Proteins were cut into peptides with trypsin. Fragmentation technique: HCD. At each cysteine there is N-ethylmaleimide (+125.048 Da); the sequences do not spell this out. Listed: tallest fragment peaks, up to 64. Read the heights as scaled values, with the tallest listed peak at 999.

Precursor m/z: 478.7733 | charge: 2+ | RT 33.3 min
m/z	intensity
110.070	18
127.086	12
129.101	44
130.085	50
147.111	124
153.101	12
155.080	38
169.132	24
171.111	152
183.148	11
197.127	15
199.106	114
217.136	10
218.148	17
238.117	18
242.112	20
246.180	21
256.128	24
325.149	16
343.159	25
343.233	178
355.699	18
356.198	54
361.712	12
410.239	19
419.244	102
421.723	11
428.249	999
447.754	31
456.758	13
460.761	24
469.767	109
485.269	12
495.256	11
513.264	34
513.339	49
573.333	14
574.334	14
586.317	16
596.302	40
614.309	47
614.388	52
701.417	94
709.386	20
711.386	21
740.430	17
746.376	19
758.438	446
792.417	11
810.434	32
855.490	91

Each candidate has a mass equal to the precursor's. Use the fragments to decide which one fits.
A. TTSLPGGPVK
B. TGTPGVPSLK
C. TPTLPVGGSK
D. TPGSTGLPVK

The answer is D. A count of matched b and y ions gives 7 for A, 5 for B, 6 for C and 14 for D.

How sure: near certain
Labelled peaks: 127.09 int PG-CO | 129.10 y1-H2O | 130.09 y1-NH3 | 147.11 y1 | 155.08 int PG | 169.13 int PV-CO | 171.11 a2 | 197.13 int PV | 199.11 b2 | 238.12 b3-H2O | 242.11 int PGS | 246.18 y2 | 256.13 b3 | 325.15 b4-H2O | 343.16 b4 | 343.23 y3 | 419.24 y9-H2O++ | 428.25 y9++ | 469.77 prec-H2O++ | 513.26 int PGSTGL | 513.34 y5 | 586.32 a7 | 596.30 b7-H2O | 614.31 b7 | 614.39 y6 | 701.42 y7 | 740.43 y8-H2O | 758.44 y8 | 792.42 b9-H2O | 810.43 b9 | 855.49 y9